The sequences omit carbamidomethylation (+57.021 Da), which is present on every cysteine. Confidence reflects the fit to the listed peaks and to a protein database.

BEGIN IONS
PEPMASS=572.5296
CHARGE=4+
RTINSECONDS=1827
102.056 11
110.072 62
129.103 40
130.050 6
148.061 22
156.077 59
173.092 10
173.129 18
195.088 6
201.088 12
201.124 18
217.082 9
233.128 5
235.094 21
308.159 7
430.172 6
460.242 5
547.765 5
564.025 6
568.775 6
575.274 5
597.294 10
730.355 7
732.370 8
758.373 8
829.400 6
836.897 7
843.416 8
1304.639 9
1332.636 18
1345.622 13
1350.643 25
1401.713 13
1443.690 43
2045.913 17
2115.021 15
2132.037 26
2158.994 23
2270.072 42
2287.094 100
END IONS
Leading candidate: KLDDDLEHQGGHVLDHGHKH
Probability: 0.90
Modified residues: none
Calculated mass: 2286.0890 Da
Precursor error: +0.1 ppm
Backbone bonds with an ion: 8 of 19
Protein: Kininogen-1 (KNG1, P01042)
Residues: 478-497
Assignments: 102.056 imm. E; 110.072 imm. H; 156.077 y1; 308.159 y5++; 460.242 y4-H2O; 547.765 b9++; 597.294 y11++; 829.400 b7; 836.897 b15++; 843.416 y7; 1304.639 y12-NH3; 1345.622 b12; 2045.913 y18; 2115.021 b19-NH3; 2132.037 b19; 2158.994 y19; 2287.094 precursor

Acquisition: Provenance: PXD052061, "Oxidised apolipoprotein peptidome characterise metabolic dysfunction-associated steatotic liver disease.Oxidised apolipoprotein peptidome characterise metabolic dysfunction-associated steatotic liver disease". Organism(s): Homo sapiens. Conditions of this sample: material: serum. These peptides were analyzed without prior protease digestion. Spectra were acquired on Q Exactive.